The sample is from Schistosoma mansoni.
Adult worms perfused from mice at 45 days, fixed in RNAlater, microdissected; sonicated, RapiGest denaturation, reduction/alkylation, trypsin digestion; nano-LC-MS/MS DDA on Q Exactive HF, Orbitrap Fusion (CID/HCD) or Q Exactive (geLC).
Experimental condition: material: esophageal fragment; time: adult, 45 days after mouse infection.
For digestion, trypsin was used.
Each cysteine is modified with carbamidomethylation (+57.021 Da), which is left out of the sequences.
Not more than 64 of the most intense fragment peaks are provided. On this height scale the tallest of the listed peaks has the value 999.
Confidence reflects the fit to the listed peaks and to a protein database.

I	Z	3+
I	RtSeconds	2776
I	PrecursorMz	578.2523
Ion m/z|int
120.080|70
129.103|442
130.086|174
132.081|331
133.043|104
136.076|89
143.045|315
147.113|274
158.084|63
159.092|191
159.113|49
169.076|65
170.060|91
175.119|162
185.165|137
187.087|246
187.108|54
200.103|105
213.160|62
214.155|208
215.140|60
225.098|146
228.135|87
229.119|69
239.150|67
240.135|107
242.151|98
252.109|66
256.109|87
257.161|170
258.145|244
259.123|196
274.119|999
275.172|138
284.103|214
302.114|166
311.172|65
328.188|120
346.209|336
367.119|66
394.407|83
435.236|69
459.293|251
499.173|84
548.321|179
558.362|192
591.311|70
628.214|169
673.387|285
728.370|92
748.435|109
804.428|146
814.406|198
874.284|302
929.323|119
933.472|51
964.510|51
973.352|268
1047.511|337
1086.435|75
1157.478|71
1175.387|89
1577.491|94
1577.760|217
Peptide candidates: {"DWCSHNEMDVLAQK": "99%"}
PTMs: only the fixed ones
Elemental formula: C72H109N21O25S2
Intensity explained: 55%
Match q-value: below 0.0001
Organism: Schistosoma mansoni
Neutral mass: 1731.735 Da
Ions assigned:
129.103 → y1-H2O
130.086 → y1-NH3
133.043 → imm. C(cam)
147.113 → y1
159.092 → imm. W
185.165 → int. VL-CO
200.103 → int. AQ
213.160 → int. VL
225.098 → int. SH
252.109 → int. HN
257.161 → y2-H2O
258.145 → y2-NH3
274.119 → a2
275.172 → y2
284.103 → b2-H2O
302.114 → b2
328.188 → int. DVL
346.209 → y3
459.293 → y4
499.173 → int. CSHN
558.362 → y5
673.387 → y6
804.428 → y7
929.323 → b7
933.472 → y8
1047.511 → y9
1175.387 → b9